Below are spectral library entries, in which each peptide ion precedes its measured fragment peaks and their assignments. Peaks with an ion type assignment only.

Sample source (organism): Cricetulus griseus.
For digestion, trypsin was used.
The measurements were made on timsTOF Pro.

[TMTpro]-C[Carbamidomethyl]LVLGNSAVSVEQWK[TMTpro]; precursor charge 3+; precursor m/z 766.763
102.056 -> 5 "Imm-E", 285.154 -> 8 "internal-LGN", 451.319 -> 42 "y1+", 465.245 -> 16 "b1+",
578.327 -> 47 "b2+", 637.397 -> 53 "y2+", 649.402 -> 10 "a3+", 677.394 -> 100 "b3+",
748.436 -> 15 "y3-NH3+", 790.478 -> 60 "b4+", 847.504 -> 27 "b5+", 894.499 -> 29 "y4+",
961.544 -> 8 "b6+", 1048.572 -> 30 "b7+", 1080.604 -> 8 "y6+", 1119.611 -> 5 "b8+"
Match probability: 99%